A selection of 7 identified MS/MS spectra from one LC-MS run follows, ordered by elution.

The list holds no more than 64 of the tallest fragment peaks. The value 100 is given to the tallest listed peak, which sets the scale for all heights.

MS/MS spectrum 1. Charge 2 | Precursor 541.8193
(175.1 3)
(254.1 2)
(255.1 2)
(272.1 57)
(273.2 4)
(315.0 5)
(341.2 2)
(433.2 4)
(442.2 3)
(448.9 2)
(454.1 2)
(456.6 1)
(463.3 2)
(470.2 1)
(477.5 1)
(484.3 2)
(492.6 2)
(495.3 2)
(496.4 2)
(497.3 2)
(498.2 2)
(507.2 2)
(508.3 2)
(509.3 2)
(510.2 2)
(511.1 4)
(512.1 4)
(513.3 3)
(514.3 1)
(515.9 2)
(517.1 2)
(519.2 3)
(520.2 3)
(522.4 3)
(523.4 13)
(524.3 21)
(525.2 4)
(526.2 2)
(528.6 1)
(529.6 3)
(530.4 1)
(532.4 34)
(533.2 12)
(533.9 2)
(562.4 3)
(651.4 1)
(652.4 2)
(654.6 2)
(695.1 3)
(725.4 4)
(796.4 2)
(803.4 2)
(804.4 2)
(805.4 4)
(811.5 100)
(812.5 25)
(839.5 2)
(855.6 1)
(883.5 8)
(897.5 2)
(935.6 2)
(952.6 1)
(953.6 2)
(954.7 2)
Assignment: KVIAQGVDPR (confidence 90%)
Assigned peaks: 175.1 is y1 | 254.1 is y2-H2O | 272.1 is y2 | 522.4 is b5-H2O | 523.4 is b5-NH3 | 532.4 is precursor-H2O++ | 725.4 is y7-NH3 | 811.5 is b8 | 812.5 is b8 iso1 | 954.7 is y9

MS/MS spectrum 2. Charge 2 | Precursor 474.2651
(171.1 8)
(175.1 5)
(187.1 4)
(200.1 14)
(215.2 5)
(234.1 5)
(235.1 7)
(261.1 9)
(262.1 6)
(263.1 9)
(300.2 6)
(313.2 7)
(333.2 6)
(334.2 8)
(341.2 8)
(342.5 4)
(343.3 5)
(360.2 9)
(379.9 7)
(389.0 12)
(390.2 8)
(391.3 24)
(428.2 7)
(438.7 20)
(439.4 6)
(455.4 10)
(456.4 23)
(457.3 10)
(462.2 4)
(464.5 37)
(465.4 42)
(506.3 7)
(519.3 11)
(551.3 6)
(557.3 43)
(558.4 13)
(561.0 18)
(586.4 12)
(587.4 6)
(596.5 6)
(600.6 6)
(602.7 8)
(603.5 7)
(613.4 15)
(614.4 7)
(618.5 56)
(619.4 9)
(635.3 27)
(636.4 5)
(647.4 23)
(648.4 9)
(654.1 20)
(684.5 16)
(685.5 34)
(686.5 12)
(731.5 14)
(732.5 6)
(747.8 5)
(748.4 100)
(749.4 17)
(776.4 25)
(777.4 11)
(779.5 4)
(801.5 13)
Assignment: AKIEDMIK (confidence 99%)
Assigned peaks: 200.1 is b2 | 313.2 is b3 | 391.3 is y3 | 465.4 is precursor-H2O++ | 506.3 is y4 | 557.3 is b5 | 558.4 is b5 iso1 | 635.3 is y5 | 636.4 is y5 iso1 | 748.4 is y6 | 749.4 is y6 iso1 | 801.5 is b7

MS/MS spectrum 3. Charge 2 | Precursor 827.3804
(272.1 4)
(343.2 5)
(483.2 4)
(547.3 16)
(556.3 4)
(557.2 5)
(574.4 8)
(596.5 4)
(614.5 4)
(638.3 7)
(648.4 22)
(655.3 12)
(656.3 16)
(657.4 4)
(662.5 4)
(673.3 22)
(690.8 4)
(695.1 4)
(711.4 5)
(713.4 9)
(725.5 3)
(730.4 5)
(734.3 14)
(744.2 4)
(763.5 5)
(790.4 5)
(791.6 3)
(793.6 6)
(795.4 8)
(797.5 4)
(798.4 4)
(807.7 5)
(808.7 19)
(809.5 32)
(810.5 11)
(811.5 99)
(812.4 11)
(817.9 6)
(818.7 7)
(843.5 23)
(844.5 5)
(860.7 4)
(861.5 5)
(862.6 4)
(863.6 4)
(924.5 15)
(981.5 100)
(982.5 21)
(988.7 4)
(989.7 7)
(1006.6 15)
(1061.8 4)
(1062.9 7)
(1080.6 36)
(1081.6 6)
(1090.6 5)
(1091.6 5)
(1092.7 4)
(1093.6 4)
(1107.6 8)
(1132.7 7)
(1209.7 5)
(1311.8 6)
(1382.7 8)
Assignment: DASGNEVGIYTGM[Oxidation]APR (confidence 99%)
Assigned peaks: 343.2 is y3 | 547.3 is y5 | 556.3 is b6-H2O | 557.2 is b6-NH3 | 574.4 is b6 | 648.4 is y6 | 655.3 is b7-H2O | 656.3 is b7-NH3 | 657.4 is b7-NH3 iso1 | 662.5 is y12++ | 673.3 is b7 | 713.4 is b8-NH3 | 730.4 is b8 | 734.3 is y14++ | 811.5 is y7 | 812.4 is y7 iso1 | 843.5 is b9 | 844.5 is b9 iso1 | 924.5 is y8 | 981.5 is y9 | 982.5 is y9 iso1 | 1006.6 is b10 | 1080.6 is y10 | 1081.6 is y10 iso1 | 1090.6 is b11-NH3 | 1107.6 is b11 | 1209.7 is y11 | 1311.8 is b13 | 1382.7 is b14

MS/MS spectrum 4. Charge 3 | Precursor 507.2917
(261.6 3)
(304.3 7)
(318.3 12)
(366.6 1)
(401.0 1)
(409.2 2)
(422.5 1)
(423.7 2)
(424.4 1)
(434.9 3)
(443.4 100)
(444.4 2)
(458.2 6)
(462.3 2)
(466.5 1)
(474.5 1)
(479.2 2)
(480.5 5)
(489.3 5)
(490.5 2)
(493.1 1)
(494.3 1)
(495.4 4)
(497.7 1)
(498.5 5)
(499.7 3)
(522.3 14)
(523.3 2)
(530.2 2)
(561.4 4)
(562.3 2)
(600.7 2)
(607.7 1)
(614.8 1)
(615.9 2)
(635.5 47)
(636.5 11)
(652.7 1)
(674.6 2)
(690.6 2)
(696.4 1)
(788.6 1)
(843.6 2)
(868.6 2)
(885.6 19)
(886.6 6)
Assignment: RHDLIPNLVESVK (confidence 99%)
Assigned peaks: 261.6 is b4++ | 318.3 is b5++ | 409.2 is b3 | 443.4 is y8++ | 480.5 is b8++ | 522.3 is b4 | 523.3 is b4 iso1 | 561.4 is y5 | 635.5 is b5 | 636.5 is b5 iso1 | 674.6 is y6 | 885.6 is y8 | 886.6 is y8 iso1

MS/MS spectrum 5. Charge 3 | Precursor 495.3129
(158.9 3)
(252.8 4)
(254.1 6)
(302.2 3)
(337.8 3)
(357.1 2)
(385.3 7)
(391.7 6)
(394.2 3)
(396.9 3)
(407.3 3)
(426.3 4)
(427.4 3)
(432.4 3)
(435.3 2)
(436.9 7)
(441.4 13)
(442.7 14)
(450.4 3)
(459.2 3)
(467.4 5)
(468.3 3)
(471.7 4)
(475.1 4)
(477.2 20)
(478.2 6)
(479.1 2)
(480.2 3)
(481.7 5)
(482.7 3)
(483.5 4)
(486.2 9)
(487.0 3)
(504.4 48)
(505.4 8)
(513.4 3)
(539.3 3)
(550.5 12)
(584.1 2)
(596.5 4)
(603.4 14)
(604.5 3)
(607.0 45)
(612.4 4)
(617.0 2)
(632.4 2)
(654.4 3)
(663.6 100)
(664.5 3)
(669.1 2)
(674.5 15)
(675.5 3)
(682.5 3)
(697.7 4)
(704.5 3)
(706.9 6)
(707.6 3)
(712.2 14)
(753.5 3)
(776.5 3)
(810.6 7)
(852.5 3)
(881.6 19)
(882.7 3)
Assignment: ASLLKPSLAVPFLK (confidence 99%)
Assigned peaks: 254.1 is b3-H2O | 385.3 is b4 | 407.3 is y3 | 441.4 is b9++ | 442.7 is y12+++ | 486.2 is y9++ or y4-H2O | 504.4 is y4 | 505.4 is y4 iso1 | 513.4 is b5 | 550.5 is y10++ | 603.4 is y5 | 604.5 is y5 iso1 | 607.0 is y11++ | 663.6 is y12++ | 674.5 is y6 | 675.5 is y6 iso1 | 810.6 is b8 | 881.6 is b9 | 882.7 is b9 iso1

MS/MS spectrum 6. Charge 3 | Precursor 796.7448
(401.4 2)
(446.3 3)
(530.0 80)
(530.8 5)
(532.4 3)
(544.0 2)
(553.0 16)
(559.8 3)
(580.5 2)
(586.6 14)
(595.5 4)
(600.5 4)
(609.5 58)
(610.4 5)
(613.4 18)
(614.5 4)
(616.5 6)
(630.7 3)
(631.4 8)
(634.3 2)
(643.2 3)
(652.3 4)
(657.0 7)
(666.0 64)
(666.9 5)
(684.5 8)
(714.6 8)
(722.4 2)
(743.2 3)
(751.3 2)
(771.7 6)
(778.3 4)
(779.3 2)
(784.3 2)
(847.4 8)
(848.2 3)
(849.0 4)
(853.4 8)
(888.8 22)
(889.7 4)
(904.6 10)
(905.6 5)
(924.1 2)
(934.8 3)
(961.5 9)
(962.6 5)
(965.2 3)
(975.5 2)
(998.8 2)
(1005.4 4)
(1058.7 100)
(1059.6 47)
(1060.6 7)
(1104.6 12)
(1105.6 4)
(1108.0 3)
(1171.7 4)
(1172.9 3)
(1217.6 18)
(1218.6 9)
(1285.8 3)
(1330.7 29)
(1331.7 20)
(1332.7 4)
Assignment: EAAERDFDAVIIPGGYAPDILR (confidence 99%)
Assigned peaks: 401.4 is y3 | 530.0 is y10++ | 553.0 is b10++ | 586.6 is y11++ | 609.5 is b11++ | 613.4 is y5 | 614.5 is y5 iso1 | 666.0 is b12++ | 684.5 is y6 | 714.6 is b13++ | 853.4 is b16++ | 888.8 is b17++ | 904.6 is y8 | 905.6 is y8 iso1 | 961.5 is y9 | 962.6 is y9 iso1 | 1058.7 is y10 | 1059.6 is y10 iso1 | 1104.6 is b10 | 1105.6 is b10 iso1 | 1171.7 is y11 | 1172.9 is y11 iso1 | 1217.6 is b11 | 1218.6 is b11 iso1 | 1330.7 is b12 | 1331.7 is b12 iso1

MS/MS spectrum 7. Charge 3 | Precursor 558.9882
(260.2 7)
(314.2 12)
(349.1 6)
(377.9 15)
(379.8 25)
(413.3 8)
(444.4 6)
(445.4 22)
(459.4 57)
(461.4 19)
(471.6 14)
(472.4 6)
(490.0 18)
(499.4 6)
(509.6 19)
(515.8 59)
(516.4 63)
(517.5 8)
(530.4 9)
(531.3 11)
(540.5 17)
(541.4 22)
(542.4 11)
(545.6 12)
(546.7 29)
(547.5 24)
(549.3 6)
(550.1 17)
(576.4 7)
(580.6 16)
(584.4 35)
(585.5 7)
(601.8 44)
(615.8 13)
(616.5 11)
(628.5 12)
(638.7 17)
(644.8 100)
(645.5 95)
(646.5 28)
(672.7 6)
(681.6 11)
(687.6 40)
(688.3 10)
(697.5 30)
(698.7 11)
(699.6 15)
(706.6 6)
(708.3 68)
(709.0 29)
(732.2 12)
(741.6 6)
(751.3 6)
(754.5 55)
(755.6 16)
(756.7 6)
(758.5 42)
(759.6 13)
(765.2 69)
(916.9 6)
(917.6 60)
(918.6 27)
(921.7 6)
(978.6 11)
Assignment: LM[Oxidation]PIIIGYLEANAIK (confidence 99%)
Assigned peaks: 260.2 is y2 | 377.9 is b7++ | 379.8 is y7++ | 445.4 is y4 | 459.4 is b8++ | 461.4 is y8++ | 490.0 is y9++ | 499.4 is y5-NH3 | 515.8 is b9++ | 516.4 is y5 | 517.5 is y5 iso1 | 546.7 is y10++ | 580.6 is b10++ | 584.4 is b5 | 585.5 is b5 iso1 | 645.5 is y6 | 646.5 is y6 iso1 | 697.5 is b6 | 698.7 is b6 iso1 | 708.3 is y13++ or b13++ | 741.6 is y7-NH3 | 754.5 is b7 | 755.6 is b7 iso1 | 758.5 is y7 | 759.6 is y7 iso1 | 765.2 is b14++ | 917.6 is b8 | 918.6 is b8 iso1 | 921.7 is y8 | 978.6 is y9

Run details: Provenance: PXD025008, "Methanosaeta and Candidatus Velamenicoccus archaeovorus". Sample details: run type: fraction series; organism: Methanosaeta and Candidatus Velamenicoccus archaeovorus (enrichment culture); material: cells; medium: methanogenic medium with limonene as carbon source; fraction: gel slice 10. Digestion was done with trypsin. Acquired on LTQ Orbitrap Velos with CID. Expect fragment mass errors of up to 0.5 m/z.